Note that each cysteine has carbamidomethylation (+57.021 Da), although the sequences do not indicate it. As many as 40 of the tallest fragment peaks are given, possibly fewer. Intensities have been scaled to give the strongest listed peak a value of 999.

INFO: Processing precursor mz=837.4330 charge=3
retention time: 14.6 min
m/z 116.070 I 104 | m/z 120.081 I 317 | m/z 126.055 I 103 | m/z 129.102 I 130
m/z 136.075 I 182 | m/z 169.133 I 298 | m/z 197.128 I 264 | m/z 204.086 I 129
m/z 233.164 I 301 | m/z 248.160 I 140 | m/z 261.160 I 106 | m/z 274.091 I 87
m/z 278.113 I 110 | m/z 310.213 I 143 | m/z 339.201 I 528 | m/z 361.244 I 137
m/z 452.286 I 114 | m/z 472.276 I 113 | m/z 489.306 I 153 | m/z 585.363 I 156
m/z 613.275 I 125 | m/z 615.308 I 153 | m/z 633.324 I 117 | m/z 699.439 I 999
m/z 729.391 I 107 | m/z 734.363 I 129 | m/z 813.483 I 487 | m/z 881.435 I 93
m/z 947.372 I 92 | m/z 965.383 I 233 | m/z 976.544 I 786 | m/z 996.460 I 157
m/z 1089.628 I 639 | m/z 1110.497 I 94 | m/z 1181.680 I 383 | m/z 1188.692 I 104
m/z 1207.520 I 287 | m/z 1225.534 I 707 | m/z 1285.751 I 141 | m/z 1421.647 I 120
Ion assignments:
| m/z | ion |
|---|---|
| 248.16 | y2 +TK |
| 361.24 | y3 +I |
| 489.31 | y4 +Q |
| 699.44 | y6 +PL |
| 813.48 | y7 +N |
| 976.54 | y8 +Y |
| 1089.63 | y9 +L |
| 1188.69 | y10 +V |
| 1285.75 | y11 +P |
| 261.16 | b2 +LF |
| 633.32 | b5 +DKE |
| 734.36 | b6 +T |
| 881.44 | b7 +F |
| 996.46 | b8 +D |
| 1110.50 | b9 +N |
| 1225.53 | b10 +D |
| 613.28 | b10 2+ |
| 1421.65 | b12 +PV |
| 129.10 | y1-H2O |
| 116.07 | y2-NH3 2+ |
| 472.28 | y4-NH3 |
| 585.36 | y5-NH3 |
| 615.31 | b5-H2O |
| 1207.52 | b10-H2O |
| 233.16 | a2 |
| 169.13 | int(PV-CO) |
| 197.13 | int(PV) |
| 278.11 | int(YN) |
| 310.21 | int(PVL) |
| 339.20 | int(PLQ) |
| 452.29 | int(PLQI) |
| 120.08 | imm F |
| 136.08 | imm Y |
Proposed peptide: LFDKETFDNDPVLYNPLQITK
Estimated confidence: secure, 99%
Also possible: none close
Mods: none | Theoretical neutral mass: 2509.2741 Da | Neutral mass: 2509.277 Da | Stretches of unproven order: L1-F2, D3-E5, P16-L17, T20-K21

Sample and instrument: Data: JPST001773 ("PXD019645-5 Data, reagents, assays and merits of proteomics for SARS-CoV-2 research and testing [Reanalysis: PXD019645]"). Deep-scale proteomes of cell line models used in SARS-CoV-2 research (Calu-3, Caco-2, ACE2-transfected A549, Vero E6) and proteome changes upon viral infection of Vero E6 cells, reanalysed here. Proteins were digested with trypsin. Acquisition instrument: Orbitrap Fusion Lumos.